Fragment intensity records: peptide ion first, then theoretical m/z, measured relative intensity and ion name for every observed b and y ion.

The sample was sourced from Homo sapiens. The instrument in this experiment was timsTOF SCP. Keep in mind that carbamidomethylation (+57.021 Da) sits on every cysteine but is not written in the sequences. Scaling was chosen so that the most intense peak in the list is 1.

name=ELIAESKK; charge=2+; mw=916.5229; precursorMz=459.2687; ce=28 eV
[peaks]
mz[243.134]=0.29 <b2>, mz[356.218]=0.30 <b3>, mz[362.240]=0.37 <y3>, mz[491.282]=0.36 <y4>, mz[556.298]=0.25 <b5>
mz[562.320]=1.00 <y5>, mz[675.404]=0.47 <y6>, mz[771.425]=0.31 <b7>, mz[788.488]=0.18 <y7>

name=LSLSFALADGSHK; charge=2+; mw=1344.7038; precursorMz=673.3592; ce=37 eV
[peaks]
mz[201.123]=0.88 <b2>, mz[284.172]=0.69 <y2>, mz[401.239]=0.70 <b4>, mz[428.225]=0.74 <y4>, mz[543.252]=0.38 <y5>
mz[548.308]=0.59 <b5>, mz[614.289]=0.63 <y6>, mz[619.345]=0.23 <b6>, mz[727.373]=1.00 <y7>, mz[732.429]=0.32 <b7>
mz[798.410]=0.65 <y8>, mz[918.493]=0.28 <b9>, mz[945.479]=0.37 <y9>, mz[975.515]=0.06 <b10>, mz[1032.511]=0.62 <y10>
mz[1145.595]=0.33 <y11>

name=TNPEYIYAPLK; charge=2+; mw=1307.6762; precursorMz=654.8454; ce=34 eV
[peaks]
mz[216.098]=1.00 <b2>, mz[357.250]=0.73 <y3>, mz[428.287]=0.43 <y4>, mz[442.193]=0.56 <b4>, mz[591.350]=0.38 <y5>
mz[704.434]=0.49 <y6>, mz[718.341]=0.50 <b6>, mz[867.497]=0.94 <y7>, mz[996.540]=0.51 <y8>, mz[1093.593]=0.59 <y9>

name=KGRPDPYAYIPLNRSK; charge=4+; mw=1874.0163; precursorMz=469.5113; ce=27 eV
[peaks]
mz[326.182]=0.65 <b6(2+)>, mz[342.225]=0.80 <b3>, mz[357.716]=0.61 <y6(2+)>, mz[390.246]=0.55 <y3>, mz[407.714]=1.00 <b7(2+)>
mz[439.278]=0.63 <b4>, mz[443.233]=0.71 <b8(2+)>, mz[504.289]=0.91 <y4>, mz[524.764]=0.87 <b9(2+)>, mz[554.305]=0.45 <b5>
mz[581.306]=0.40 <b10(2+)>, mz[617.373]=0.73 <y5>, mz[651.357]=0.42 <b6>, mz[714.426]=0.47 <y6>, mz[814.421]=0.27 <b7>
mz[827.510]=0.62 <y7>, mz[885.458]=0.76 <b8>, mz[1048.521]=0.52 <b9>, mz[1061.610]=0.53 <y9>

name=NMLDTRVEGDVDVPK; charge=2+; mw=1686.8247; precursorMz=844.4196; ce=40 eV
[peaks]
mz[244.166]=0.84 <y2>, mz[343.234]=0.98 <y3>, mz[458.261]=1.00 <y4>, mz[575.249]=0.11 <b5>, mz[959.461]=0.80 <b8>
mz[1230.578]=0.88 <b11>

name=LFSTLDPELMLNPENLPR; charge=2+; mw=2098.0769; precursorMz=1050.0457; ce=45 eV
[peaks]
mz[272.172]=0.08 <y2>, mz[348.192]=1.00 <b3>, mz[385.256]=0.45 <y3>, mz[449.239]=0.67 <b4>, mz[499.299]=0.73 <y4>
mz[562.324]=0.62 <b5>, mz[677.350]=0.56 <b6>, mz[725.394]=0.43 <y6>, mz[774.403]=0.53 <b7>, mz[839.437]=0.62 <y7>
mz[952.521]=0.59 <y8>, mz[1016.530]=0.53 <b9>, mz[1083.562]=0.53 <y9>, mz[1374.697]=0.08 <b12>, mz[1422.741]=0.18 <y12>

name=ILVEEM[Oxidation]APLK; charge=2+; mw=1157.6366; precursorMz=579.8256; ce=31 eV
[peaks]
mz[260.197]=0.63 <y2>, mz[326.244]=1.00 <b3>, mz[357.250]=0.87 <y3>, mz[428.287]=0.62 <y4>, mz[575.322]=0.61 <y5>
mz[704.365]=0.24 <y6>, mz[833.407]=0.57 <y7>, mz[932.476]=0.48 <y8>

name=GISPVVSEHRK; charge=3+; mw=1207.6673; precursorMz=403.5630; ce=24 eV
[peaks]
mz[427.746]=0.74 <y7(2+)>, mz[440.273]=0.47 <y3>, mz[476.272]=0.98 <y8(2+)>, mz[519.788]=0.73 <y9(2+)>, mz[553.334]=0.23 <b6>
mz[569.315]=0.67 <y4>, mz[656.347]=1.00 <y5>, mz[755.416]=0.71 <y6>, mz[854.484]=0.41 <y7>